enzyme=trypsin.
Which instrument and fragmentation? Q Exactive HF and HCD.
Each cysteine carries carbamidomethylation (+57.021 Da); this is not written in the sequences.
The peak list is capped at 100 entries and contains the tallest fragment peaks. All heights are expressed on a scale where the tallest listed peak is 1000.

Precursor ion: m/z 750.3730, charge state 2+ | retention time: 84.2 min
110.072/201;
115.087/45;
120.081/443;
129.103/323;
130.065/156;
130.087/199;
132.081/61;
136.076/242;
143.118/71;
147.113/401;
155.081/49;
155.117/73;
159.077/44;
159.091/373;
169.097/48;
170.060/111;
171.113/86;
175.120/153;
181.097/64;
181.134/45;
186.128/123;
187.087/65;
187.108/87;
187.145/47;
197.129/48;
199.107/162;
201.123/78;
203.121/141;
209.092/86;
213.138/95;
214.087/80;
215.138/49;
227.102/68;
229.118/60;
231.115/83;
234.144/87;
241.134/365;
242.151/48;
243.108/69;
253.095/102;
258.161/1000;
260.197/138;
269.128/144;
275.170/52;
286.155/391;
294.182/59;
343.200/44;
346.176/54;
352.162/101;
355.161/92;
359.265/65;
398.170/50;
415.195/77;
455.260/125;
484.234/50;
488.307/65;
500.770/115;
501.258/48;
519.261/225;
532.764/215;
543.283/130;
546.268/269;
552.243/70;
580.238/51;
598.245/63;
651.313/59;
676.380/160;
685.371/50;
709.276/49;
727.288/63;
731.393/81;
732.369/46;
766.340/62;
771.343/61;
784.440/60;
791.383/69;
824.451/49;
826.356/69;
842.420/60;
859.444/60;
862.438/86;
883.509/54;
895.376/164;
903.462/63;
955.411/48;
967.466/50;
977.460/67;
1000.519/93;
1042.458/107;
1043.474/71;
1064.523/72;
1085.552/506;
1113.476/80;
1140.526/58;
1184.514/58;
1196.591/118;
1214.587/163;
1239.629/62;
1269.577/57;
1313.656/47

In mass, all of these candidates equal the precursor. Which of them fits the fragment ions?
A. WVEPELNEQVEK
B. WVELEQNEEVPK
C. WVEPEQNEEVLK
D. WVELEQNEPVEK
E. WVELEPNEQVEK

C, sequence WVEPEQNEEVLK. Per candidate, the matched b and y ions number 8 for A, 7 for B, 12 for C, 7 for D and 7 for E.

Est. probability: 0.99
Annotation:
129.103 → y1-18
130.087 → y1-17
147.113 → y1
159.091 → imm W
258.161 → a2
260.197 → y2
286.155 → b2
355.161 → internal PEQ
359.265 → y3
415.195 → b3
488.307 → y4
543.283 → y9(2+)
598.245 → internal PEQNE
727.288 → internal PEQNEE
731.393 → y6
842.420 → y7-17
859.444 → y7
1085.552 → y9
1196.591 → y10-18
1214.587 → y10
1313.656 → y11